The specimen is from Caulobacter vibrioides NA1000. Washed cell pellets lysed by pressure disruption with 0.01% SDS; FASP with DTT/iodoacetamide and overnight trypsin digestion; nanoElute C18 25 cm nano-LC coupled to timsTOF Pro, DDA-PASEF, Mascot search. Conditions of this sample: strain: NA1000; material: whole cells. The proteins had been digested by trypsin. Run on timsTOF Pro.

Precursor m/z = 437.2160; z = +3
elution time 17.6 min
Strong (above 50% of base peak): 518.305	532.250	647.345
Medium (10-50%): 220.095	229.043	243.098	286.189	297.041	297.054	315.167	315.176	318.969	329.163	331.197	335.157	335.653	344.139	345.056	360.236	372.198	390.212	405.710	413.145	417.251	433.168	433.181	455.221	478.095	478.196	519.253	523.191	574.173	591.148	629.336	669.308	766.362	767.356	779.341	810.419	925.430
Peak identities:
ion	m/z
y2-NH3	286.189
y6-H2O^2	315.176
y3	360.236
internal-TGGR	372.198
y7^2	405.710
y4	417.251
y5	518.305
y6-H2O	629.336
y6	647.345
y7	810.419
y8	925.430
Interpretation: ALEADYETGGRK (very strong, 99%)
Modifications: none; Molecular formula: C55H88N16O21; Error: -3.7 ppm; Intensity explained: 42%; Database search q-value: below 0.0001; Source protein: Alkaline phosphatase (CCNA_02545, A0A0H3CCE1); Protein's organism: Caulobacter vibrioides; Measured neutral mass: 1308.626 Da; Order not fixed by the main ion series: A1-A4, G10-K12